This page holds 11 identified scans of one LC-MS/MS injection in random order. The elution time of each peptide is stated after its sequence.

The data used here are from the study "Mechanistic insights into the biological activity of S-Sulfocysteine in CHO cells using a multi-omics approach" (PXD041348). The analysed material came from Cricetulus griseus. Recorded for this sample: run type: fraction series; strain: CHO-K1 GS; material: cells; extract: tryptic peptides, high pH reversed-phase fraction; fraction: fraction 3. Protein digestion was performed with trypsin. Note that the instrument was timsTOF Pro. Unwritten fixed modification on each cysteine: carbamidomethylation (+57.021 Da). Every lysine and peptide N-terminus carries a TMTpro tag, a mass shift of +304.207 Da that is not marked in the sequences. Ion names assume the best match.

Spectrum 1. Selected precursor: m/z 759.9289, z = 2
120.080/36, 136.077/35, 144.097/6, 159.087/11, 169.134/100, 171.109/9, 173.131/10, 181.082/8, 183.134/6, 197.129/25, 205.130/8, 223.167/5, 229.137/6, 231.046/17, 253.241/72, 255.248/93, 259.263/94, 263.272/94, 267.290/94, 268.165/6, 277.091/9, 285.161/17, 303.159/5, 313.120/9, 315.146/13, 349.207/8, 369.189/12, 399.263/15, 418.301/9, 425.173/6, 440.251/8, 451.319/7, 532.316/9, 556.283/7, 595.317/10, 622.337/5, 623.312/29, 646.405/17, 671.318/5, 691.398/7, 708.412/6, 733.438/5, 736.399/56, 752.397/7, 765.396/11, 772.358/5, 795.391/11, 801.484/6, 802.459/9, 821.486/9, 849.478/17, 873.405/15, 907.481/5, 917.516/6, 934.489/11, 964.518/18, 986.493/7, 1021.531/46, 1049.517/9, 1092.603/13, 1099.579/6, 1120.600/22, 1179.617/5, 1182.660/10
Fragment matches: y4+ 399.263 | b3+ +ASC 623.312 | b4+ +L 736.399 | b5+ +L 849.478 | b6+ +D 964.518 | b7+ +G 1021.531 | b8+ +V 1120.600 | a3+ 595.317 | a5+ 821.486 | a8+ 1092.603
Assignment: ASCLLDGVPVAL
Reliability: high
Other candidates: none in contention
Retention time: 163.0 min

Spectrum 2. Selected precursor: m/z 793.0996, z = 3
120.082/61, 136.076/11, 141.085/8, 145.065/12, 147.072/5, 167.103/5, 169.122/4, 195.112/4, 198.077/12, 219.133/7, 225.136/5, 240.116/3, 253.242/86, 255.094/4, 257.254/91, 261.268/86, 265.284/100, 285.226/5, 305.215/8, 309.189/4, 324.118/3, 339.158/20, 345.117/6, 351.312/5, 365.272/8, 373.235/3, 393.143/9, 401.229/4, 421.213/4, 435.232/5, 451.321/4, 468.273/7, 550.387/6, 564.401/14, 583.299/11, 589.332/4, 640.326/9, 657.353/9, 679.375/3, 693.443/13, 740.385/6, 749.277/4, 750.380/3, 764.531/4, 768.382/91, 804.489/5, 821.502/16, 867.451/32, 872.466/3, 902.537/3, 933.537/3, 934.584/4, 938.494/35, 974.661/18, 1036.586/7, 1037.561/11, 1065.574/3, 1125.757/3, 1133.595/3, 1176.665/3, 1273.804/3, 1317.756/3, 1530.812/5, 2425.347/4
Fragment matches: y2+ +KL 564.401 | y3+ +E 693.443 | y4+ +Q 821.502 | y5+ +L 934.584 | b1+ +Y 468.273 | b2+ +D 583.299 | b3+ +G 640.326 | b4+ +Q 768.382 | b5+ +V 867.451 | b6+ +A 938.494 | b7+ +V 1037.561 | b4-H2O+ 750.380 | a4+ 740.385 | imm(F) 120.082 | imm(Y) 136.076 | cleaved tag 305.215
Assignment: YDGQVAVFGSDLQEKL
Reliability: high
Other candidates: none in contention
Retention time: 144.7 min

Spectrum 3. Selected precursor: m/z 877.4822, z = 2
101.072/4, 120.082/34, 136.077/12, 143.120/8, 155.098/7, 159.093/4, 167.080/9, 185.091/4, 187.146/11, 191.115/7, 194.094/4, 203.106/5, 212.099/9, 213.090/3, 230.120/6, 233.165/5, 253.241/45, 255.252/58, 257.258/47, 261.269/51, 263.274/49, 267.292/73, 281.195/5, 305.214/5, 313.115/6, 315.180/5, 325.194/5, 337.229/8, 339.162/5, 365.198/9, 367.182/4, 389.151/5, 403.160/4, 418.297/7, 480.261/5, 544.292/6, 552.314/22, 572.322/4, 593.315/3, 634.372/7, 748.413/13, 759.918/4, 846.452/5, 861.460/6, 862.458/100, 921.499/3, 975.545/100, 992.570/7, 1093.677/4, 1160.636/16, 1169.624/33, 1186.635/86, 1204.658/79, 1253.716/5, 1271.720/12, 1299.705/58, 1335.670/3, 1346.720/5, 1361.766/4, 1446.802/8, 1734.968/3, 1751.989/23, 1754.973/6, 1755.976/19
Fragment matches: b1+ +L 418.297 | b3+ +SE 634.372 | b4+ +N 748.413 | b5+ +N 862.458 | b6+ +I 975.545 | b8+ +QT 1204.658 | b8-H2O+ 1186.635 | b9-H2O+ 1299.705 | b10-H2O+ 1446.802 | imm(Q) 101.072 | imm(F) 120.082 | cleaved tag 305.214
Assignment: LSENNIQTIFAVT
Reliability: fairly high
Other candidates: none in contention
Retention time: 157.7 min

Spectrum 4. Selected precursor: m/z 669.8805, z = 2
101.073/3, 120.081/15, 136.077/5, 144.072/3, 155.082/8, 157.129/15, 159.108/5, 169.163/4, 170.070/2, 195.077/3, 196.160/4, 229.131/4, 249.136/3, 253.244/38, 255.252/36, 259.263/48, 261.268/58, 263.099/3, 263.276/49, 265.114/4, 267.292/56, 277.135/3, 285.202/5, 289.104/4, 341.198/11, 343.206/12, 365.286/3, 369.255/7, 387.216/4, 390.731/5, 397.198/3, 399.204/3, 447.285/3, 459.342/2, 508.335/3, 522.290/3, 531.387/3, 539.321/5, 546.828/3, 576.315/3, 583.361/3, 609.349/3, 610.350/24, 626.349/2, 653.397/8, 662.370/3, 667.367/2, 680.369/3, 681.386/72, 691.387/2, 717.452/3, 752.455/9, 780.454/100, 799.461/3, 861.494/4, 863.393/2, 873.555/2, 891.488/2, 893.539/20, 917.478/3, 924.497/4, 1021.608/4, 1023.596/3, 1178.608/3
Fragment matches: b3+ +SFA 610.350 | b4+ +A 681.386 | b5+ +V 780.454 | b6+ +I 893.539 | a4+ 653.397 | a5+ 752.455 | imm(F) 120.081
Assignment: SFAAVIQALD
Reliability: high
Other candidates: none in contention
Retention time: 164.7 min

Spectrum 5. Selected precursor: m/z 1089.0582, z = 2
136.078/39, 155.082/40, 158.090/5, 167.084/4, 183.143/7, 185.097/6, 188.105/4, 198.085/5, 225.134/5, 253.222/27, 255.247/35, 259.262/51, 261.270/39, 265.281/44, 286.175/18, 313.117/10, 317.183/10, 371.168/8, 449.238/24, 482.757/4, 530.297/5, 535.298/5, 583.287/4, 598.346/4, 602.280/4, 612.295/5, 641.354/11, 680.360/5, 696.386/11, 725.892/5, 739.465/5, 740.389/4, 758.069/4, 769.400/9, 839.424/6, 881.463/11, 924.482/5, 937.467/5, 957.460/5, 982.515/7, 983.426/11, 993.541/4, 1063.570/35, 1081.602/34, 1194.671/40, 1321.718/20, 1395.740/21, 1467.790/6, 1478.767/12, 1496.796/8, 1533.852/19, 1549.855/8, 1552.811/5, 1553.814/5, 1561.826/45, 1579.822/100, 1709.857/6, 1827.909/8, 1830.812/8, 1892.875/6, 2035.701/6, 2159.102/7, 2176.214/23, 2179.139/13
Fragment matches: y3+ +PGI 286.175 | y4+ +Y 449.238 | b3+ +DLY 696.386 | b5+ +AN 881.463 | b6+ +T 982.515 | b8+ +VL 1194.671 | b11+ +SGG 1395.740 | b12+ +T 1496.796 | b7-H2O+ 1063.570 | b12-H2O+ 1478.767 | b13-H2O+ 1579.822
Assignment: DLYANTVLSGGTTMYPGI
Reliability: high
Other candidates: none in contention
Retention time: 159.7 min

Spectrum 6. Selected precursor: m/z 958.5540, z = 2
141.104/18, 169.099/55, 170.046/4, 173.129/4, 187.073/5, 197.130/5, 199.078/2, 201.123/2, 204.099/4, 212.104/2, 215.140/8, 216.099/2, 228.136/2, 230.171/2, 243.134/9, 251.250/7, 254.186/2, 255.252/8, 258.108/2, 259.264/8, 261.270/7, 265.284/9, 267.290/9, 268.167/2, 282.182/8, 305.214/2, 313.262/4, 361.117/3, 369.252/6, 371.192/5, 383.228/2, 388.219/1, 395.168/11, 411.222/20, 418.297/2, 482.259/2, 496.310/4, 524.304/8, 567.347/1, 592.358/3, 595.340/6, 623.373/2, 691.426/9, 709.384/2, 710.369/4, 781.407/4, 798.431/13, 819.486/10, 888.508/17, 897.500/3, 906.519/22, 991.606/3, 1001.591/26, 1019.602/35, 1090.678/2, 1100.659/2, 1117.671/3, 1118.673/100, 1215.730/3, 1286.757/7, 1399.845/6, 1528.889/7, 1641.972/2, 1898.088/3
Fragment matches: y2+ +NA 204.099 | y4+ +IA 388.219 | y8+ 798.431 | y9+ +V 897.500 | b1+ +I 418.297 | b3+ +SS 592.358 | b4+ +V 691.426 | b5+ +Q 819.486 | b6+ +S 906.519 | b7+ +I 1019.602 | b8+ +V 1118.673 | b9+ +P 1215.730 | b10+ +A 1286.757 | b11+ +L 1399.845 | b12+ +E 1528.889 | b13+ +I 1641.972 | y2-NH3+ 187.073 | y3-NH3+ 258.108 | y4-NH3+ 371.192 | y8-NH3+ 781.407 | b6-H2O+ 888.508 | b7-H2O+ 1001.591 | b8-H2O+ 1100.659 | a7+ 991.606 | a8+ 1090.678 | SI-CO internal 173.129 | VP internal 197.130 | SI internal 201.123 | LE-CO internal 215.140 | QS internal 216.099 | LE internal 243.134 | VPA internal 268.167 | PAL internal 282.182 | PALE internal 411.222 | PALEI internal 524.304 | PALEIA internal 595.340 | cleaved tag 305.214
Assignment: ISSVQSIVPALEIANA
Reliability: high
Other candidates: none in contention
Retention time: 168.7 min

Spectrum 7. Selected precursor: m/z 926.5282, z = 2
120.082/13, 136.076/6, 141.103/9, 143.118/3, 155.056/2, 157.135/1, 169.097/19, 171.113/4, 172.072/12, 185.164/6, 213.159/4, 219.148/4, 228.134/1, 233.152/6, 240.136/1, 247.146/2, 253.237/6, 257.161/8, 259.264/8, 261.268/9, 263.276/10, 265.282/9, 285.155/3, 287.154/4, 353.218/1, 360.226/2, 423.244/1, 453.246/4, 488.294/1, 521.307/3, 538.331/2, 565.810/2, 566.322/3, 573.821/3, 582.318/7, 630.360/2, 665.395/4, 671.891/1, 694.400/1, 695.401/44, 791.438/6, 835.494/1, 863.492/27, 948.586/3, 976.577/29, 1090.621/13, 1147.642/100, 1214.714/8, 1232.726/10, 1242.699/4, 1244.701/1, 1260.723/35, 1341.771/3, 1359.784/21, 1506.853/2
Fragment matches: b2+ +NY 582.318 | b3+ +L 695.401 | b5+ +PA 863.492 | b6+ +I 976.577 | b7+ +N 1090.621 | b8+ +G 1147.642 | b9+ +I 1260.723 | b10+ +V 1359.784 | b11+ +F 1506.853 | b9-H2O+ 1242.699 | b10-H2O+ 1341.771 | a5+ 835.494 | a6+ 948.586 | a9+ 1232.726 | PA-CO internal 141.103 | GI-CO internal 143.118 | PA internal 169.097 | GI internal 171.113 | NG internal 172.072 | IV-CO internal 185.164 | IV internal 213.159 | IN internal 228.134 | ING internal 285.155 | IVF internal 360.226 | PAING internal 453.246 | imm(F) 120.082 | imm(Y) 136.076
Assignment: NYLPAINGIVFLVD
Reliability: high
Other candidates: none in contention
Retention time: 175.1 min

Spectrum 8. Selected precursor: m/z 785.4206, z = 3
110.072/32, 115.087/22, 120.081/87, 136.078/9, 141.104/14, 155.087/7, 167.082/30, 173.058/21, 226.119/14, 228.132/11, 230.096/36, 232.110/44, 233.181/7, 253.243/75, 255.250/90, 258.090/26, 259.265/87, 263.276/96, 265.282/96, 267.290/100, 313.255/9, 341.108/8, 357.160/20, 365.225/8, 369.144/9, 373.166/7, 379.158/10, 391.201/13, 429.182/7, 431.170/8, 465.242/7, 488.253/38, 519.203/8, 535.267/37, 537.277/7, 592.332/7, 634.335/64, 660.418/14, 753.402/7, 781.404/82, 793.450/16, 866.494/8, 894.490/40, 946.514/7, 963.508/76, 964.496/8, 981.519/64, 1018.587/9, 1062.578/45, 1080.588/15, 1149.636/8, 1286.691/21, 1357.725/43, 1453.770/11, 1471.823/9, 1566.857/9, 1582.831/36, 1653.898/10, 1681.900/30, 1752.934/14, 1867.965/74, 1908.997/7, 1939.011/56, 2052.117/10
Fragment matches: b3+ +LLE 660.418 | b6+ +MNL 1018.587 | b7+ +M 1149.636 | b8+ +H 1286.691 | b9+ +A 1357.725 | b11+ +PQ 1582.831 | b12+ +V 1681.900 | b13+ +A 1752.934 | b14+ +D 1867.965 | b15+ +A 1939.011 | b16+ +I 2052.117 | y2-NH3+ 173.058 | a12+ 1653.898 | imm(H) 110.072
Assignment: LLEMNLMHAPQVADAILGN
Reliability: high
Other candidates: none in contention
Retention time: 170.4 min

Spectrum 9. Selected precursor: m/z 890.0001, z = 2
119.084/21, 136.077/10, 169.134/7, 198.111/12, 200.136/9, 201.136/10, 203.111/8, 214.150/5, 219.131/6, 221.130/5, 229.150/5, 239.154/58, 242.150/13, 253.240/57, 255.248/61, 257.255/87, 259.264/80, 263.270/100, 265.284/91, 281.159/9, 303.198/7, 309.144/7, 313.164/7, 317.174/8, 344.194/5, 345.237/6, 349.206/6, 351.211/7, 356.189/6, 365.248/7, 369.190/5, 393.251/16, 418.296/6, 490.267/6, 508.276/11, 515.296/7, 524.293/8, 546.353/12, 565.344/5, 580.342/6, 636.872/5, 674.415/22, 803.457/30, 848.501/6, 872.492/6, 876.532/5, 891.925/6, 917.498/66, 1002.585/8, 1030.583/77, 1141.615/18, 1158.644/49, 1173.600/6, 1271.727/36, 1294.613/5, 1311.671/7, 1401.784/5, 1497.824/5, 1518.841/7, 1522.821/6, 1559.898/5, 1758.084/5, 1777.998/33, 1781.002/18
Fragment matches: y4+ 508.276 | b1+ +L 418.296 | b2+ +Q 546.353 | b3+ +Q 674.415 | b4+ +E 803.457 | b5+ +N 917.498 | b6+ +L 1030.583 | b7+ +Q 1158.644 | b8+ +I 1271.727 | y2-H2O+ 242.150 | y4-H2O+ 490.267 | b7-NH3+ 1141.615 | a6+ 1002.585
Assignment: LQQENLQIFTQL
Reliability: high
Other candidates: none in contention
Retention time: 161.6 min

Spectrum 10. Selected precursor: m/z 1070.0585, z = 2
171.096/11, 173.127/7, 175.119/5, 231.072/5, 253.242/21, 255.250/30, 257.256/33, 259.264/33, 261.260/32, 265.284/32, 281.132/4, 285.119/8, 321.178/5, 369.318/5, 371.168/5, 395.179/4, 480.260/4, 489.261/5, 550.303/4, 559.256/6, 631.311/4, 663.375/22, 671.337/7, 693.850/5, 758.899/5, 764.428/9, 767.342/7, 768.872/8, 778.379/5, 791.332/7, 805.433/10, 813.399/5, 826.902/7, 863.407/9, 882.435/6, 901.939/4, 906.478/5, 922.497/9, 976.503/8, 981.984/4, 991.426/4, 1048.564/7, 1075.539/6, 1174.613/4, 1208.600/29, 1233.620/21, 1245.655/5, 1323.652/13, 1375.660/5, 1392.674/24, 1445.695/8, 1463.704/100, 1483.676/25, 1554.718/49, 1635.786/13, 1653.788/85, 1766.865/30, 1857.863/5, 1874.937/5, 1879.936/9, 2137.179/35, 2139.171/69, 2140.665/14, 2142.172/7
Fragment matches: b2+ +NM 550.303 | b3+ +I 663.375 | b4+ +T 764.428 | b6+ +GT 922.497 | b10+ 1323.652 | b11+ +C 1483.676 | b12+ +A 1554.718 | b13+ +V 1653.788 | b14+ +L 1766.865 | b15+ +I 1879.936 | b13-H2O+ 1635.786
Assignment: NMITGTSQADCAVLIVAA
Reliability: high
Other candidates: none in contention
Retention time: 149.1 min

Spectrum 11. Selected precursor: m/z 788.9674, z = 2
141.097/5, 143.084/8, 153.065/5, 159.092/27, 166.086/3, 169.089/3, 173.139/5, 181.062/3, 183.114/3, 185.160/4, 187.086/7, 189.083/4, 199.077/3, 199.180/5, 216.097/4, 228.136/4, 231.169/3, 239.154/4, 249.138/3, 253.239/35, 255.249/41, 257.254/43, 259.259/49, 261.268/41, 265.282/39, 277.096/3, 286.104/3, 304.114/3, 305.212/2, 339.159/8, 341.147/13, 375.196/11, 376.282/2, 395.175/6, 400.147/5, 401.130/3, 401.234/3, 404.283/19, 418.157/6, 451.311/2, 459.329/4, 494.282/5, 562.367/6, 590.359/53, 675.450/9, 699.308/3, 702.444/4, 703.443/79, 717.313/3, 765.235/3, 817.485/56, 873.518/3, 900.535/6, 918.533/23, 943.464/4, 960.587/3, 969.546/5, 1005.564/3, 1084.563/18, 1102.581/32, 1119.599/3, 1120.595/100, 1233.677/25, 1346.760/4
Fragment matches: y2+ +LV 231.169 | b1+ +V 404.283 | b2+ +W 590.359 | b3+ +I 703.443 | b4+ +N 817.485 | b5+ +T 918.533 | b6+ +S 1005.564 | b7+ +D 1120.595 | b8+ +I 1233.677 | b9+ +I 1346.760 | b7-H2O+ 1102.581 | a1+ 376.282 | a2+ 562.367 | a3+ 675.450 | NT internal 216.097 | TSD-H2O internal 286.104 | TSD internal 304.114 | NTSD internal 418.157 | imm(W) 159.092 | cleaved tag 305.212
Assignment: VWINTSDIILV
Reliability: high
Other candidates: none in contention
Retention time: 172.8 min